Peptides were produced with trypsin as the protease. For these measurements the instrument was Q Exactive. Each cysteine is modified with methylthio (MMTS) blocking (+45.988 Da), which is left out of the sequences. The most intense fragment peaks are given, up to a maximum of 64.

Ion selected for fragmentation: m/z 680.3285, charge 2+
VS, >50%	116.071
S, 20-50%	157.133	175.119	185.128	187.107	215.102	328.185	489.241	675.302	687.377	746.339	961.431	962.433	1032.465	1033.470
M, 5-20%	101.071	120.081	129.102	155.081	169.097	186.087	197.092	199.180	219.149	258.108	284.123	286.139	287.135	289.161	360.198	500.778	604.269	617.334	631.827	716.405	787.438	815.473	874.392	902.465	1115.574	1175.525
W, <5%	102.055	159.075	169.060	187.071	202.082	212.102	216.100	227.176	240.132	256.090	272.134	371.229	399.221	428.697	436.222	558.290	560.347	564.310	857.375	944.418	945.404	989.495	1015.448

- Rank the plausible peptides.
  LAE(me)ASQAADEANR, 0.90

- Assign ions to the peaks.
  101.07 imm Q
102.06 imm E
157.13 a(2)
159.08 int(AS)
175.12 y(1)
185.13 b(2)
186.09 int(AN)
187.07 int(AD)
187.11 int(AE(me)-CO)
197.09 int(AE(me)-H2O)
215.10 int(AE(me))
258.11 int(AAD)
272.13 y(2)-NH3
286.14 int(AE(me)A)
287.14 int(ASQ)
289.16 y(2)
328.19 b(3)
360.20 y(3)
371.23 a(4)
399.22 b(4)
428.70 y(8)-H2O++
489.24 y(4)
604.27 y(5)
675.30 y(6)
746.34 y(7)
857.38 y(8)-NH3
874.39 y(8)
961.43 y(9)
1015.45 y(10)-NH3
1032.47 y(10)
1033.47 y(10) iso1
1175.53 y(11)

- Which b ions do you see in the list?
  b2, b3 and b4.

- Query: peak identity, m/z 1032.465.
  m/z: 1032.465 | Ion: y(10) | Description: the last 10 residues (ASQAADEANR), charge 1+

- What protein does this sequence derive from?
  Tropomyosin-1 isoform X1 (LOC103507752, A0A1S4EA30), residues 113 to 125.